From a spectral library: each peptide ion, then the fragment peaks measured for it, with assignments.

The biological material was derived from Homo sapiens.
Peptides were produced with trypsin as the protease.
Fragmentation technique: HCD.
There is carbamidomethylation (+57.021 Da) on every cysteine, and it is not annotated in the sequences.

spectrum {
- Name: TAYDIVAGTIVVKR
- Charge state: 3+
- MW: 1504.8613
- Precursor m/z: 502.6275
Ion m/z  Int.  Ion
843.540  999  y8
145.097  725  a2
772.504  708  y7
136.076  573  Imm-Y
942.608  435  y9
173.092  365  b2
279.097  297  YD internal
471.808  282  y9^2+
392.181  226  YDI internal
667.395  207  y12^2+
422.274  205  y8^2+
201.123  181  DI-CO internal
614.435  169  y5
229.118  158  DI internal
175.119  156  y1
585.863  142  y11^2+
402.282  130  y3
715.484  129  y6
350.135  115  AYD internal
528.350  114  y10^2+
386.756  111  y7^2+
185.165  107  IV-CO internal
635.281  102
328.186  97  DIV internal
299.062  93
251.103  77  YD-CO internal
213.160  76  IV internal
451.182  66  b4
825.530  66  y8-H2O
207.112  61  AY-CO internal
1055.694  59  y10
303.214  58  y2
734.351  53
171.113  51  VA internal
413.268  50  y8-H2O^2+
826.516  46  y8-NH3
491.251  44  YDIV internal
506.239  44
233.092  40
399.225  39  DIVA internal
754.489  38  y7-H2O
462.802  37  y9-H2O^2+
702.912  37  y13^2+
143.118  36  VA-CO internal
131.082  36
133.086  33
364.189  33
377.752  32  y7-H2O^2+
1170.699  32
307.721  32  y5^2+
449.204  32
119.049  31
129.102  31
435.216  30
235.107  30  AY internal
924.596  29  y9-H2O
536.271  27
424.255  25
463.216  22  AYDI internal
442.264  22
658.389  22  y12-H2O^2+
433.170  21  b4-H2O
291.133  21
329.185  21
}
Probability correct: 99%

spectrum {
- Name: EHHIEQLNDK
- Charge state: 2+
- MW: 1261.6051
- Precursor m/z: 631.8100
Ion m/z  Int.  Ion
267.109  999  b2
996.512  769  y8
129.103  470  y1-H2O
859.449  456  y7
249.099  431  b2-H2O
386.157  430  b3-H2O
746.367  418  y6
147.113  389  y1
404.167  381  b3
310.176  351
110.072  344  Imm-H
623.305  312  prec-NH3^2+
953.363  309
221.104  269
622.806  157  prec-H2O^2+
498.763  139  y8^2+
489.264  124  y4
617.329  108  y5
262.141  104  y2
376.183  103  y3
499.247  102  b4-H2O
166.062  101
517.253  95  b4
157.134  93
1151.862  91
1181.176  88
623.696  85
455.886  84
948.625  83
237.136  83
130.087  80  y1-NH3
522.753  80
276.735  77
418.754  76
555.202  74
126.640  73
126.924  72
187.134  70
109.195  68
168.222  67
107.470  66
118.992  61
}
Probability correct: 99%